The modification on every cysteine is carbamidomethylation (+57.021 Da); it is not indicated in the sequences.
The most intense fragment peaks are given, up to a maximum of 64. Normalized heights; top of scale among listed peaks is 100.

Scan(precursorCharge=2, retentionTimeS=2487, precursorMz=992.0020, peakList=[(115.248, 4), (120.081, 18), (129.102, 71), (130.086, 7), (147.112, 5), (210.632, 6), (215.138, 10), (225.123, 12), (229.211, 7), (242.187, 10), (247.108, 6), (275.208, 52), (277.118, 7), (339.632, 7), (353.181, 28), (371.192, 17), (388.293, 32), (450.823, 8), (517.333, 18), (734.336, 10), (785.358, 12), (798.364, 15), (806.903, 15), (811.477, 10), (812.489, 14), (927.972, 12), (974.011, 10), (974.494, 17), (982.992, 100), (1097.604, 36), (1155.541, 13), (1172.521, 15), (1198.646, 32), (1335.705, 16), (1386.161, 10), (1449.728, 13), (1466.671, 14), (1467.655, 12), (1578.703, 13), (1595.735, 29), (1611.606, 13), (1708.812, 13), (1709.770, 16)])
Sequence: ELQYNHTGTQFFEIKK
Certainty: very high, 99%
Theoretical neutral mass: 1981.9898 Da
Precursor mass error: -0.2 ppm
Intensity explained: 79%
Cleavages seen: 10 of 15
Precursor neutral mass: 1981.989 Da
Explained peaks: y1 147.11; y2 275.21; y3 388.29; y4 517.33; y6 811.48; y9 1097.60; y10 1198.65; y11 1335.71; y12 1449.73; y13^2+ 806.90; b3 371.19; b6 785.36; b10 1172.52; b12 1466.67; b13 1595.74; b13^2+ 798.36; b14 1708.81; y1-18 129.10; y1-17 130.09; b2-18 225.12; b3-18 353.18; b13-17 1578.70; a2 215.14; prec-18^2+ 982.99; internal-IK 242.19; internal-FE 277.12; imm F 120.08

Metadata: The sample was sourced from Homo sapiens. The peptides come from proteins digested with trypsin. For these spectra the fragmentation method was HCD.